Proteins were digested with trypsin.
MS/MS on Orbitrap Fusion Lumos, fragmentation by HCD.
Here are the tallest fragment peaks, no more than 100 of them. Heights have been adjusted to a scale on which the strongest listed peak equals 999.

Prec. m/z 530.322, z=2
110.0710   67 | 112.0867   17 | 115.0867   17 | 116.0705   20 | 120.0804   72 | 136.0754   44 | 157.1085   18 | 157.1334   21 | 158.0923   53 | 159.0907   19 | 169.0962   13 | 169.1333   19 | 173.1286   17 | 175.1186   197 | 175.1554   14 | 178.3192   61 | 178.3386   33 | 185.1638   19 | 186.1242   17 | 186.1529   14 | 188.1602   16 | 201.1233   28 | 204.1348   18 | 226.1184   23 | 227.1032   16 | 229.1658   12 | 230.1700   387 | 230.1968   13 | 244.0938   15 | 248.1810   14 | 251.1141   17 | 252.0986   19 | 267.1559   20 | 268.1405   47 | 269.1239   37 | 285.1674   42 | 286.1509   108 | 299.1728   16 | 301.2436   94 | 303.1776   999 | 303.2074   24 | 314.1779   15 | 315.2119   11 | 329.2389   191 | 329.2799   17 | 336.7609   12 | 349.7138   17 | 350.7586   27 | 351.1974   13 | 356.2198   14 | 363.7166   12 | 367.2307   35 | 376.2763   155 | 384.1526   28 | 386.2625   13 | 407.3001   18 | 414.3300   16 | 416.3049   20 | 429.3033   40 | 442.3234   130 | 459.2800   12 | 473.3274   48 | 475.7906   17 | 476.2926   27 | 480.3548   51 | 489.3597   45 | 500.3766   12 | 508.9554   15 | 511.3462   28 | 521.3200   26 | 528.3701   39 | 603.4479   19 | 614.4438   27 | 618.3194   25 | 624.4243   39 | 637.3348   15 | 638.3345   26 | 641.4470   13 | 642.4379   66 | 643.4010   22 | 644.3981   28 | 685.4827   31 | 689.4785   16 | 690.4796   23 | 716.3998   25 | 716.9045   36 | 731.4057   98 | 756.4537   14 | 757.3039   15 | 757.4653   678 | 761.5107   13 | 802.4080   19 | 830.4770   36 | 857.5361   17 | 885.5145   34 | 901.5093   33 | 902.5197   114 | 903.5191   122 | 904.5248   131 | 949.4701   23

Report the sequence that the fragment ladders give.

The precursor sits at m/z 530.322 with charge 2+, so the neutral mass is 1058.629 Da.

Series: y; read from: C-terminus; start: water plus a proton (19.018):
y1 175.1186: +156.1008 = R
y2 303.1776: +128.0590 = Q
y 618.3194: +315.1418 = tentatively E + W, order unknown
y 731.4057: +113.0863 = L/I
From the last y ion to the whole peptide (MH+): 328.23 = V with the terminal +229.16

b ions read from the N-terminal end; the starting point is a proton (1.007):
b1 329.2389: +328.2316 = V with the terminal +229.16
b2 442.3234: +113.0845 = L/I
b4 642.4379: +200.1145 = tentatively L/I + S, or T + V, order unknown
b5 757.4653: +115.0274 = D
Step from the last b ion to MH+ less water: 284.16 = tentatively Q + R, order unknown

Sequence with mass gaps: [+229.1629]-VL{200.1145}DQR. L = Leu or Ile.

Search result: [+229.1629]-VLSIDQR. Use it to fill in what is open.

200.1145 = SI (calculated 200.116)
Peptide mass: 1058.629 Da (calculated).

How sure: fairly high, 90%
Peak annotations: y1 at 175.1186 | y2 at 303.1776 | y5 at 618.3194 | y6 at 731.4057 | b1 at 329.2389 | b2 at 442.3234 | b4 at 642.4379 | b5 at 757.4653 | y1-H2O at 157.1085 | y1-NH3 at 158.0923 | y2-H2O at 285.1674 | y2-NH3 at 286.1509 | b3-H2O at 511.3462 | b4-H2O at 624.4243 | a1 at 301.2436 | a2 at 414.3300 | a4 at 614.4438 | parent-H2O²⁺ at 521.3200 | LS-CO internal at 173.1286 | LS internal at 201.1233 | DQ internal at 244.0938 | imm R-NH3 at 112.0867 | intact tag at 230.1700